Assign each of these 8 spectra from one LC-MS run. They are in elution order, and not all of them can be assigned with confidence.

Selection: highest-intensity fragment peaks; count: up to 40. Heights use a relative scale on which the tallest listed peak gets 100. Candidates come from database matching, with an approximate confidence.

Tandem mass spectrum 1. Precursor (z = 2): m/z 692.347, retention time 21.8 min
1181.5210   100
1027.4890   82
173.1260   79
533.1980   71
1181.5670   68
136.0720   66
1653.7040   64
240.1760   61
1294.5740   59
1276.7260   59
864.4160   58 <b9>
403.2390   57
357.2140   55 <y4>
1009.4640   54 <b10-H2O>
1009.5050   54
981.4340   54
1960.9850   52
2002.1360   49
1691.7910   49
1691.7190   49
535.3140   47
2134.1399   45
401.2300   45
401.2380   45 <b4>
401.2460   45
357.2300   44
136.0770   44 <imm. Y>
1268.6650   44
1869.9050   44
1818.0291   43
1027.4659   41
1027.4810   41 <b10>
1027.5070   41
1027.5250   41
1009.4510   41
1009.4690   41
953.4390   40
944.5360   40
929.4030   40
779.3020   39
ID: TVLSGGTTM[+15.9949]YPGIA
How sure: fairly confident, 90%
Mods: oxidation on M9 | Elemental formula: C60H98N14O21S | Theoretical neutral mass: 1382.6752 Da | Intensity explained: 14% | Backbone bonds with an ion: 3 of 13 | Neutral mass: 1382.679 Da

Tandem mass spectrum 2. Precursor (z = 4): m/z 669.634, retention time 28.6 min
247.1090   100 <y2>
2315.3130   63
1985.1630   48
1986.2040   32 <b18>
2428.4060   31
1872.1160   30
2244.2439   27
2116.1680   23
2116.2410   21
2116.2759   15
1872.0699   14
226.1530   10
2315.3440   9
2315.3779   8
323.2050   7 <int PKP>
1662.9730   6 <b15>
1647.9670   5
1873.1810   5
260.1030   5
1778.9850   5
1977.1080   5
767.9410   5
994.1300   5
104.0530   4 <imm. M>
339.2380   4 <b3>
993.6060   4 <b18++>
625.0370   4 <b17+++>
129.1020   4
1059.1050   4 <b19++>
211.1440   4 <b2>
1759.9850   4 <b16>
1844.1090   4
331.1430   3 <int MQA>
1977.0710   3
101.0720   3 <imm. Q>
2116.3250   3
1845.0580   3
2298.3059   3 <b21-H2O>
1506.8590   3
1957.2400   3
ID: LPKPPKPVSKMRMATPLLMQALPM
How sure: fairly confident, 90%
Mods: none | Elemental formula: C121H211N31O28S4 | Theoretical neutral mass: 2674.4923 Da | Intensity explained: 34% | Backbone bonds with an ion: 8 of 23 | Neutral mass: 2674.507 Da

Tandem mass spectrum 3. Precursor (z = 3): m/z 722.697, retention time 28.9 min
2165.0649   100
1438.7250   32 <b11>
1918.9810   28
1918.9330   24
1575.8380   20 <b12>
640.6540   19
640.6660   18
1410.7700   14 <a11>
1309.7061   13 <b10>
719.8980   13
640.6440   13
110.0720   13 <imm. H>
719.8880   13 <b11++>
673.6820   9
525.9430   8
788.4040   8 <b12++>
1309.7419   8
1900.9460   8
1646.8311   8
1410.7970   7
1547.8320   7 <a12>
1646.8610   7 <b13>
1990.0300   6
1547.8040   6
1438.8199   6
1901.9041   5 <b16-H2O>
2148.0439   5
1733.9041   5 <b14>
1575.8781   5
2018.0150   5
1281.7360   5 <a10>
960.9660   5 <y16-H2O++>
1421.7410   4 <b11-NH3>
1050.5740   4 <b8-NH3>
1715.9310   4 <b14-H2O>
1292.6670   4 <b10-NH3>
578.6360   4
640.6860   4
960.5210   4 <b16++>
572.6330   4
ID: NIRNWIRNIEEHASADVE
How sure: fairly confident, 90%
Mods: none | Elemental formula: C92H144N30O31 | Theoretical neutral mass: 2165.0614 Da | Intensity explained: 35% | Backbone bonds with an ion: 6 of 17 | Neutral mass: 2165.069 Da

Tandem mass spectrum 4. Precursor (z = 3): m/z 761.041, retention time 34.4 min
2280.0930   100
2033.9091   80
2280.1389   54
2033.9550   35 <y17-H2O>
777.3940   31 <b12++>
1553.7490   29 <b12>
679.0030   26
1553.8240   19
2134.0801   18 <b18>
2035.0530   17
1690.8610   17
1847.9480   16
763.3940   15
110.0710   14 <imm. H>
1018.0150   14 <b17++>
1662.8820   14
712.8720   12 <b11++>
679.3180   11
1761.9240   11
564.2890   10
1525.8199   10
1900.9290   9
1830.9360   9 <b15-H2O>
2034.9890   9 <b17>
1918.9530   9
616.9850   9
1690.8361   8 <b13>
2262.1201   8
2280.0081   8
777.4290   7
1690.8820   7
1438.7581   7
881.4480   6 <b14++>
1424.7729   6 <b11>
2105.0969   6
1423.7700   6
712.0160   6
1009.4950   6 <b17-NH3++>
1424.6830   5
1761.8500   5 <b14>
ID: DNIRNWIRNIEEHASADVE
How sure: fairly confident, 90%
Mods: none | Elemental formula: C96H149N31O34 | Theoretical neutral mass: 2280.0883 Da | Intensity explained: 30% | Backbone bonds with an ion: 6 of 18 | Neutral mass: 2280.101 Da

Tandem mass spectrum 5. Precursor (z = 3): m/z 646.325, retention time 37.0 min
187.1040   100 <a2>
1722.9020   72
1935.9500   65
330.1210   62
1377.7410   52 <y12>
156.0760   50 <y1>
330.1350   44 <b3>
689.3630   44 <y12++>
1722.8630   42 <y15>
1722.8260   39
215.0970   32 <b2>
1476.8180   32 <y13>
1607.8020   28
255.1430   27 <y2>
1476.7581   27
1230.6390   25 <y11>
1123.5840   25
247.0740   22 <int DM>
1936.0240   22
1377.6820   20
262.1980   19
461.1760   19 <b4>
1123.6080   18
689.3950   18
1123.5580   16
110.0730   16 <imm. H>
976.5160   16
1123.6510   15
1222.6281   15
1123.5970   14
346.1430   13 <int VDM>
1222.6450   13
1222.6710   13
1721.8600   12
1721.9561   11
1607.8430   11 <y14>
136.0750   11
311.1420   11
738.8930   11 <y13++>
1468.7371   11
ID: DVDMVFASFIRKASDVH
How sure: fairly confident, 90%
Mods: none | Elemental formula: C86H133N23O26S | Theoretical neutral mass: 1935.9513 Da | Intensity explained: 49% | Backbone bonds with an ion: 7 of 16 | Neutral mass: 1935.953 Da

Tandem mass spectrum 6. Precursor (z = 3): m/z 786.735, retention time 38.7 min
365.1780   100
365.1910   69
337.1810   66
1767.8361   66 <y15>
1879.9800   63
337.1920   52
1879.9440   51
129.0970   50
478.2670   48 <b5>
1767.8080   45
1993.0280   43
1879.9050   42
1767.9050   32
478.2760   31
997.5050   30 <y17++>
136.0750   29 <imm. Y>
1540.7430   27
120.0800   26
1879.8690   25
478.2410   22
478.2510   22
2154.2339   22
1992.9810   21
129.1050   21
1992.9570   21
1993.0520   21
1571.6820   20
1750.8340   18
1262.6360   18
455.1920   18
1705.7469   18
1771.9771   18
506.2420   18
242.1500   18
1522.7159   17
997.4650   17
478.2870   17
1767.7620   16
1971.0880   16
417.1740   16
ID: [-17.0265]-QPGVLIQVYEGERAMTKDNNL
How sure: tentative, 60%
Runners-up: another sequence or form [tentative, 40%]
Neutral mass: 2357.183 Da

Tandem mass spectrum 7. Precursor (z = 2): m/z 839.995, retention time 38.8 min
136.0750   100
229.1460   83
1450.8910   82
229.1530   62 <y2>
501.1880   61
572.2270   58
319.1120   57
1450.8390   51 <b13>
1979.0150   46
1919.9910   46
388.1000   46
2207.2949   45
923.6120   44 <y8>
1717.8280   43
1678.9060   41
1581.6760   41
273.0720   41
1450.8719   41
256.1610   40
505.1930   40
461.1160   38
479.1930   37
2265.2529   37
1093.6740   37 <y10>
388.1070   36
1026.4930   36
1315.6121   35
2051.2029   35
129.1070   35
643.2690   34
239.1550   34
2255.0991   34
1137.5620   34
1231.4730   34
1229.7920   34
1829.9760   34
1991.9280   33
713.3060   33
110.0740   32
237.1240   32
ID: LSEQQGLLLRALQPL
How sure: tentative, 60%
Runners-up: another sequence or form [tentative, 40%]
Neutral mass: 1677.975 Da

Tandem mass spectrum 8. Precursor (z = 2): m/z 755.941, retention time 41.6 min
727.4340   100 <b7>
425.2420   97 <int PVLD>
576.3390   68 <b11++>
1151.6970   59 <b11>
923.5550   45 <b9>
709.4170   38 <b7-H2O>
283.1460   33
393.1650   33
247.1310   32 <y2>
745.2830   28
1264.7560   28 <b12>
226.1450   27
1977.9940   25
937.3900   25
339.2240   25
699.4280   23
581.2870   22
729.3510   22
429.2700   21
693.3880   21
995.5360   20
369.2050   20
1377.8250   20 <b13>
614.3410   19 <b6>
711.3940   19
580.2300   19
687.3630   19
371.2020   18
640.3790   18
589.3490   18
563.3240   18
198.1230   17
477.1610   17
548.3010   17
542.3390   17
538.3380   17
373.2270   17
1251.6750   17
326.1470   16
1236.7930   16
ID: PKISTSLPVLDLID
How sure: fairly confident, 90%
Mods: none | Elemental formula: C69H119N15O22 | Theoretical neutral mass: 1509.8654 Da | Intensity explained: 45% | Backbone bonds with an ion: 6 of 13 | Neutral mass: 1509.867 Da

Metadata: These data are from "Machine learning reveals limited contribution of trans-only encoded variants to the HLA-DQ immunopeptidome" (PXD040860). The sample was taken from Homo sapiens. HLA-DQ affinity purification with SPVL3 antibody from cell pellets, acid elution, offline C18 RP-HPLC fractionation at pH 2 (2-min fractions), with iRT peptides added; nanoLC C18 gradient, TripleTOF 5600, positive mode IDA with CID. Sample details: run type: fraction series; strain: IHW09013; material: HLA-homozygous B lymphoblastoid cells; medium: RPMI with 15% fetal bovine serum and sodium pyruvate; extract: HLA-DQ-bound peptides (SPVL3 antibody affinity eluate); fraction: RP-HPLC fraction 26. Was there a digestion step? No, the peptides were measured without protease treatment. Instrument of acquisition: TripleTOF 5600.